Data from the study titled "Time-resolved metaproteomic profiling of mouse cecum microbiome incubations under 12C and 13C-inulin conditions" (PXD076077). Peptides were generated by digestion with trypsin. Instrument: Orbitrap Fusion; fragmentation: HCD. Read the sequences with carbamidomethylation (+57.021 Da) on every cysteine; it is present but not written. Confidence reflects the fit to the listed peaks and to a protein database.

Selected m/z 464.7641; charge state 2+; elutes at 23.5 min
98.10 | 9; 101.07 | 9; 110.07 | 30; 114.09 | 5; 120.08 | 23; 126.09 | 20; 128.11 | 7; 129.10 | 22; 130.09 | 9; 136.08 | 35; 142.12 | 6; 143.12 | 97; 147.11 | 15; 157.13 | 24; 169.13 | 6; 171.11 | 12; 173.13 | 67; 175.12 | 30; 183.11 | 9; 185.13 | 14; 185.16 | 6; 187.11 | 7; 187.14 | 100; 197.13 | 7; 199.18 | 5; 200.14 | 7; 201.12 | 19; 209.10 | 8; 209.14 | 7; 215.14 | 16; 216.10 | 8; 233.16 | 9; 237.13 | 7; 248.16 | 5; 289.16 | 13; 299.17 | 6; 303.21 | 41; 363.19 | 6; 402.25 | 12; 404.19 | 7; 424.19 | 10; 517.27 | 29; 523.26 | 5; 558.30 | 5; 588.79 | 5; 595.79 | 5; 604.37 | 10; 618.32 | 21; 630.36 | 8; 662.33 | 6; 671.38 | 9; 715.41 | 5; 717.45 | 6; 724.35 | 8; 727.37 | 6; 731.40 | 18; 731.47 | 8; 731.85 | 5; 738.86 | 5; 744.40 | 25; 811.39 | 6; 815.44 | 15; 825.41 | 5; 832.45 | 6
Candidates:
1. LANIDLNR (confidence 0.65)
2. IANEVLNR (confidence 0.30)
Annotation under the best match:
  157.13 a2
  175.12 y1
  185.13 b2
  289.16 y2
  299.17 b3
  402.25 y3
  517.27 y4
  630.36 y5
  727.37 y6-NH3
  744.40 y6
  815.44 y7